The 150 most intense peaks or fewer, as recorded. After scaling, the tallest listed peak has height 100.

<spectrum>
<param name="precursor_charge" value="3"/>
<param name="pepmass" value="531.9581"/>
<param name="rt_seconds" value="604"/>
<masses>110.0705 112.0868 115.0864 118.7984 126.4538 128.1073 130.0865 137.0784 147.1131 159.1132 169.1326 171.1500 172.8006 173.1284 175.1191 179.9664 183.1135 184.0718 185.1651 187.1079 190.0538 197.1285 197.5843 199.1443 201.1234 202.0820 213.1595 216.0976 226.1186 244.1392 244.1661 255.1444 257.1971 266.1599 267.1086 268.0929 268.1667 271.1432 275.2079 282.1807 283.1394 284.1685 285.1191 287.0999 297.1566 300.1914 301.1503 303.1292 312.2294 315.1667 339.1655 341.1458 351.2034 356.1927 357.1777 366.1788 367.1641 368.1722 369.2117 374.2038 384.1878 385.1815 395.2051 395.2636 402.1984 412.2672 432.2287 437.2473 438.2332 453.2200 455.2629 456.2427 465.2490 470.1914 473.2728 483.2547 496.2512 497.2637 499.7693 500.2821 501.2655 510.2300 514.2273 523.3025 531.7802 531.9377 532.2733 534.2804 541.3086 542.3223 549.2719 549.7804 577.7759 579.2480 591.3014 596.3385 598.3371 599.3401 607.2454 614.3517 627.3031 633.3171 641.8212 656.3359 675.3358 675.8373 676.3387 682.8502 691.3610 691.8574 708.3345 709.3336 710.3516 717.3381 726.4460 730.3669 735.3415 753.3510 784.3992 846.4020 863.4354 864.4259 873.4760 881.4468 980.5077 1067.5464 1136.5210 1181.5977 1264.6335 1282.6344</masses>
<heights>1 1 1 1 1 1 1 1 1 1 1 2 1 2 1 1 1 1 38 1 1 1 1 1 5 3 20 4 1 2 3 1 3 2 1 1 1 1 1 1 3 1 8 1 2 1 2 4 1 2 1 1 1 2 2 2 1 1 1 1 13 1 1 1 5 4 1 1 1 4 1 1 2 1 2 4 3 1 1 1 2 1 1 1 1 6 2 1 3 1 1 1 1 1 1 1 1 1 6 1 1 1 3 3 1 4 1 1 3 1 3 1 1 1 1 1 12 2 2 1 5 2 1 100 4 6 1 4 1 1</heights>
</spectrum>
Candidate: LVVTNSVPQDEHKK
Chance of being right: 0.99
Not ruled out: -
Share of listed intensity explained: 80%
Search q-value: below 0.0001
Organism: Sordaria macrospora
Order taken from the database: L1-V2
Ions assigned:
* 110.0705 = immonium H
* 130.0865 = y1-NH3+
* 147.1131 = y1+
* 159.1132 = internal SV-CO
* 169.1326 = internal VP-CO
* 171.1500 = internal VV-CO
* 173.1284 = internal VT-CO
* 183.1135 = internal VT-H2O
* 184.0718 = internal NS-H2O
* 185.1651 = a2+
* 187.1079 = internal SV
* 197.1285 = internal VP
* 199.1443 = internal VV
* 201.1234 = internal VT
* 202.0820 = internal NS
* 213.1595 = b2+
* 216.0976 = internal TN
* 226.1186 = internal PQ
* 257.1971 = y2-H2O+
* 266.1599 = internal HK
* 267.1086 = internal EH
* 275.2079 = y2+
* 282.1807 = internal VVT-H2O
* 283.1394 = internal NSV-H2O
* 285.1191 = internal TNS-H2O
* 297.1566 = internal VTN-H2O
* 300.1914 = internal VVT
* 301.1503 = internal NSV
* 303.1292 = internal TNS
* 312.2294 = b3+
* 315.1667 = internal VTN
* 341.1458 = internal PQD
* 384.1878 = y6-NH3++
* 395.2051 = internal EHK
* 395.2636 = b4-H2O+
* 402.1984 = internal VTNS
* 412.2672 = y3+
* 432.2287 = y7-H2O++
* 470.1914 = internal PQDE
* 510.2300 = internal DEHK
* 523.3025 = y4-H2O+
* 534.2804 = y9++
* 541.3086 = y4+
* 591.3014 = y10++
* 596.3385 = b6-H2O+
* 607.2454 = internal PQDEH
* 614.3517 = b6+
* 633.3171 = y11-NH3++
* 641.8212 = y11++
* 656.3359 = y5+
* 682.8502 = y12-NH3++
* 691.3610 = y12++
* 691.8574 = y12++ iso1
* 735.3415 = internal PQDEHK
* 784.3992 = y6+
* 863.4354 = y7-H2O+
* 864.4259 = y7-NH3+
* 881.4468 = y7+
* 980.5077 = y8+
* 1067.5464 = y9+
* 1181.5977 = y10+
* 1264.6335 = y11-H2O+
* 1282.6344 = y11+

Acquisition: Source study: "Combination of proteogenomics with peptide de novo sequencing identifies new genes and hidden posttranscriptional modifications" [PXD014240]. Source species: Sordaria macrospora. Experimental condition: strain: R19027 (wild type); genotype: wild type; genome: PRJNA391581; material: mycelium; time: 7 days; medium: BMM liquid medium; method: trypsin digestion, pH 8. The peptides come from proteins digested with trypsin.